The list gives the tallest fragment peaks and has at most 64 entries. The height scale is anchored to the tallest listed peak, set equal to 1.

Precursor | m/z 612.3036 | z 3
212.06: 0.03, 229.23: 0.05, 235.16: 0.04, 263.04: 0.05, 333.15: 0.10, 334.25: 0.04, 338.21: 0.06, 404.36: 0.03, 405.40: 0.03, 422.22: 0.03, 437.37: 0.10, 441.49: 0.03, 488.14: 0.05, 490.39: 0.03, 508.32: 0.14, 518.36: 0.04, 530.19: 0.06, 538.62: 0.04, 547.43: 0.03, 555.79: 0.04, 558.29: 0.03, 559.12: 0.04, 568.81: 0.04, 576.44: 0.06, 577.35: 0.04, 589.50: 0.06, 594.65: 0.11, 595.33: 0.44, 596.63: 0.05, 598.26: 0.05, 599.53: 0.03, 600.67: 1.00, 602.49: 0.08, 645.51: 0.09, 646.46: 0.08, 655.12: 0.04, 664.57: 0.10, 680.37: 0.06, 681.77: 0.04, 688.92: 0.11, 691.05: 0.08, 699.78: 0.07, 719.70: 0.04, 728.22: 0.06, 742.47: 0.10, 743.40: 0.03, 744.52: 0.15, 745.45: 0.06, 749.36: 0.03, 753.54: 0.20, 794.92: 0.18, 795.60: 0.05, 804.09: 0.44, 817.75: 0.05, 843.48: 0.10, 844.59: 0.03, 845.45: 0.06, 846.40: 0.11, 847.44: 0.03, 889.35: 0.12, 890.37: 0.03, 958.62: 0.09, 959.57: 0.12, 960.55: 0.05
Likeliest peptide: NNTEYKLETFSAVYR (99%)
Elemental formula: C82H123N21O27
Monoisotopic mass: 1833.8897 Da
Residues whose order the peaks leave open: Y5-E8, Y14-R15
Explained peaks: 338.21 [y2], 437.37 [y3], 508.32 [y4], 595.33 [y5], 742.47 [y6], 843.48 [y7], 422.22 [y7²⁺], 688.92 [y11²⁺], 753.54 [y12²⁺], 804.09 [y13²⁺], 229.23 [b2], 547.43 [b9²⁺], 664.57 [b11²⁺], 749.36 [b13²⁺], 744.52 [y12-H2O²⁺], 794.92 [y13-H2O²⁺], 212.06 [b2-NH3], 845.45 [b7-H2O], 846.40 [b7-NH3], 691.05 [b12-H2O²⁺], 743.40 [y6 iso1], 844.59 [y7 iso1], 847.44 [b7-NH3 iso1]

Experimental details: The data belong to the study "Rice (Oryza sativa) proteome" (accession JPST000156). The biological source of the sample is Oryza sativa. Proteins were cut into peptides with trypsin. Instrument = LTQ Orbitrap. Fragment tolerance: 0.5 m/z.